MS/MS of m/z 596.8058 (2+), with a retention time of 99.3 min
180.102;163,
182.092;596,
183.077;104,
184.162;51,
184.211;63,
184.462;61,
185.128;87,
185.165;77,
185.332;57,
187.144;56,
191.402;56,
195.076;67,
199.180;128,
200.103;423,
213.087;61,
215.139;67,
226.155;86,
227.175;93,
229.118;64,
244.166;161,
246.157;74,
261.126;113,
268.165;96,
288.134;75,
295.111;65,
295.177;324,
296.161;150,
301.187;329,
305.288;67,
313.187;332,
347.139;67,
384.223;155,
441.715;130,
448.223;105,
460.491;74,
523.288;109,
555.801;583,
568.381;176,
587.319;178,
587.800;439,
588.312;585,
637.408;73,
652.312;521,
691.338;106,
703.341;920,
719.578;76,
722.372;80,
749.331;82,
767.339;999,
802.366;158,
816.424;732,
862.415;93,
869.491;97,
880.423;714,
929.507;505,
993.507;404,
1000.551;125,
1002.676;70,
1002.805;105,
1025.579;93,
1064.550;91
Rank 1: QAIIDGFM[Oxidation]GPK
Assignment confidence: 99%
Alternatives: none
Mods: oxidation on M8
Formula: C53H85N13O16S
Share of listed intensity explained: 74%
Bonds covered: 8 of 10
Protein: Peptide ABC transporter, periplasmic peptide-binding protein, putative (CT1420, Q8KCJ8)
Residues: 352-362
Protein's organism: Chlorobaculum tepidum
Observed mass: 1191.597 Da
Explained peaks: 767.339: y7; 703.341: y7-64; 816.424: y8-64; 880.423: y8; 182.092: b2-18; 588.312: y6-64; 652.312: y6; 929.507: y9-64; 587.800: precursor-18(2+); 200.103: b2; 993.507: y9; 313.187: b3; 301.187: y3; 295.177: b3-18; 244.166: y2; 384.223: y4-64; 296.161: b3-17; 199.180: int II-28; 1000.551: y10-64; 523.288: b5-18; 448.223: y4; 183.077: b2-17; 227.175: int II; 862.415: y8-18; 1064.550: y10; 185.128: int AI; 226.155: y2-18; 749.331: y7-18; 295.111: int FM[Oxidation]; 229.118: int ID

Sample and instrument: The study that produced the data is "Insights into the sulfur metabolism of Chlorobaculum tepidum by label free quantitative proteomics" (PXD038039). Sample organism: Chlorobaculum tepidum TLS. Experimental condition: material: whole cell lysate; time: 40 hours post incubation. Peptides were generated by digestion with trypsin. Ion dissociation was performed by HCD.